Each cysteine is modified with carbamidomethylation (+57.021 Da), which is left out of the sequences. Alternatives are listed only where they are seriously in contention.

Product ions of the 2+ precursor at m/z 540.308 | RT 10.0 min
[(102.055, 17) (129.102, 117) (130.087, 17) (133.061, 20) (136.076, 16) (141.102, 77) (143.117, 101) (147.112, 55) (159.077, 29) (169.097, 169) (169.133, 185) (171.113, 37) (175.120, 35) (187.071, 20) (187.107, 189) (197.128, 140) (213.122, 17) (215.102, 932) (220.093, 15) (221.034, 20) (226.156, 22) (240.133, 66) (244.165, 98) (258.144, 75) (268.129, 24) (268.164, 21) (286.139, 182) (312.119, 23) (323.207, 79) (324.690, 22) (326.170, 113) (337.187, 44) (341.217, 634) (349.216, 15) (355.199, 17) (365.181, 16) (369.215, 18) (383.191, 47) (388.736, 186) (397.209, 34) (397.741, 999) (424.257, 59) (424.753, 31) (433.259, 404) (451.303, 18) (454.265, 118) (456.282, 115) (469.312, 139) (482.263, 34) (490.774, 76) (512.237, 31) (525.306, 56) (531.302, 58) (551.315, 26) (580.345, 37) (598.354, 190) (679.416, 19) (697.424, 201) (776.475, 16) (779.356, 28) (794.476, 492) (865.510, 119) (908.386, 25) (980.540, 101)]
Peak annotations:
m/z 147.112: y1
m/z 244.165: y2
m/z 341.217: y3
m/z 469.312: y4
m/z 598.354: y5
m/z 697.424: y6
m/z 349.216: y6++
m/z 794.476: y7
m/z 397.741: y7++
m/z 865.510: y8
m/z 433.259: y8++
m/z 980.540: y9
m/z 490.774: y9++
m/z 215.102: b2
m/z 286.139: b3
m/z 383.191: b4
m/z 482.263: b5
m/z 129.102: y1-H2O
m/z 130.087: y1-NH3
m/z 226.156: y2-H2O
m/z 323.207: y3-H2O
m/z 451.303: y4-H2O
m/z 580.345: y5-H2O
m/z 679.416: y6-H2O
m/z 388.736: y7-H2O++
m/z 424.257: y8-H2O++
m/z 268.129: b3-H2O
m/z 365.181: b4-H2O
m/z 187.107: a2
m/z 258.144: a3
m/z 355.199: a4
m/z 454.265: a5
m/z 531.302: p-H2O++
m/z 141.102: int(AP-CO)
m/z 159.077: int(DA-CO)
m/z 169.097: int(AP)
m/z 169.133: int(PV-CO)
m/z 187.071: int(DA)
m/z 197.128: int(PV)
m/z 268.164: int(APV)
m/z 326.170: int(PVE)
m/z 397.209: int(APVE)
m/z 551.315: int(PVEKP)
m/z 102.055: imm(E)
Likeliest peptide: VDAPVEKPPK
Conf.: firm
Modifications: none; Formula: C49H82N12O15; Calculated monoisotopic mass: 1078.6023 Da; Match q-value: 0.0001

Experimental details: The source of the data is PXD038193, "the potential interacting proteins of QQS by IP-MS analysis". Species sampled: Arabidopsis thaliana. Sample details: material: anthers; time: flower stage 12-15; genotype: QQS overexpression (35S:QQS-GFP); extract: anti-GFP immunoprecipitation. Peptides were generated by digestion with trypsin. Acquisition: HCD on LTQ.